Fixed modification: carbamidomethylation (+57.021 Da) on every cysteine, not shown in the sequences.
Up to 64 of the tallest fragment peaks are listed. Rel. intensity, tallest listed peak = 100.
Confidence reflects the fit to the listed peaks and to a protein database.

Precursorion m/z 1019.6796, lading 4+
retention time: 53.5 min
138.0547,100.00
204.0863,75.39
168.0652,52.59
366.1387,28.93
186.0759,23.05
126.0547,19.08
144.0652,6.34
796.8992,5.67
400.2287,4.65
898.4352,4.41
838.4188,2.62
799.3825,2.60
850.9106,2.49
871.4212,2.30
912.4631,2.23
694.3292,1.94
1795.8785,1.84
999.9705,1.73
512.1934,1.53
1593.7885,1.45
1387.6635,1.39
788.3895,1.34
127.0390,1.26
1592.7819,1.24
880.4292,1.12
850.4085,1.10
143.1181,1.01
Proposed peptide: NSTQHIIHFDQPR with an N-glycan of about 2483 Da, composition not settled
Match confidence: 0.90
Measured neutral mass: 4074.689 Da
Peak labels: {"400.23": "y3", "799.38": "y6", "912.46": "y7", "138.05": "oxonium HexNAc fragment", "144.07": "oxonium HexNAc fragment", "168.07": "oxonium HexNAc-2H2O", "186.08": "oxonium HexNAc-H2O", "204.09": "oxonium HexNAc", "366.14": "oxonium HexHexNAc", "512.19": "oxonium HexHexNAcFuc", "796.90": "Y0^2", "898.44": "Y1^2", "999.97": "Y2^2", "1592.78": "Y0", "1795.88": "Y1", "1593.79": "Y0 13C"}

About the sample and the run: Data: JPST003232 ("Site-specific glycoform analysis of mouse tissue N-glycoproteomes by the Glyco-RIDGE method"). Sample source (organism): Mus musculus. Sample details: material: kidney. Cleavage enzyme: trypsin. Recorded on LTQ Orbitrap Velos.